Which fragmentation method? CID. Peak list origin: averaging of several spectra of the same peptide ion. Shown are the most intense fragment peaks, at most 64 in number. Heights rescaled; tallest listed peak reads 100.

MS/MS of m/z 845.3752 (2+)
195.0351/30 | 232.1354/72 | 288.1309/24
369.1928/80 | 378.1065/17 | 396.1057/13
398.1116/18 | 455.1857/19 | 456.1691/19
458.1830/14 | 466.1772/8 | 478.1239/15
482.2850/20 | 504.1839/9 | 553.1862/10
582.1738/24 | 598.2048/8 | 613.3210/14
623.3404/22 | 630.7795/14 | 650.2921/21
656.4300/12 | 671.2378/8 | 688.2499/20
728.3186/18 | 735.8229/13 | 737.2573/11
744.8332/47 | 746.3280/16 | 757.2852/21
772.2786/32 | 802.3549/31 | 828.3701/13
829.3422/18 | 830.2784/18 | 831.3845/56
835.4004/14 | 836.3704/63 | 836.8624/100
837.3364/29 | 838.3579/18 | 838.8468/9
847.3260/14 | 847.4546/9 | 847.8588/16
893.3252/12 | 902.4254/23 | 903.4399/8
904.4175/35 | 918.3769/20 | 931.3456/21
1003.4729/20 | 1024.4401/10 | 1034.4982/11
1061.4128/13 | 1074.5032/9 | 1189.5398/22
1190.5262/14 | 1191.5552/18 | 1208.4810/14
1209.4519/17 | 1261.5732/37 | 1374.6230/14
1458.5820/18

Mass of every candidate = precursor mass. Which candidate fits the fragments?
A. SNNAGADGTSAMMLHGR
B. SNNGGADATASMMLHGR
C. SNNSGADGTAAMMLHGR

SNNGGADATASMMLHGR, candidate B.

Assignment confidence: 99%
Peak annotations: 232.1354 is y2 | 288.1309 is a3 | 369.1928 is y3 | 482.2850 is y4 | 598.2048 is b7-H2O | 613.3210 is y5 | 630.7795 is y12²⁺ | 650.2921 is y13-H2O²⁺ | 735.8229 is y15-H2O²⁺ | 744.8332 is y15²⁺ | 831.3845 is y7 | 836.3704 is prec-H2O²⁺ | 836.8624 is prec-NH3²⁺ | 902.4254 is y8 | 903.4399 is y8 13C | 1003.4729 is y9 | 1074.5032 is y10 | 1189.5398 is y11 | 1190.5262 is y11 13C | 1208.4810 is b13 | 1374.6230 is y14 | 1458.5820 is b15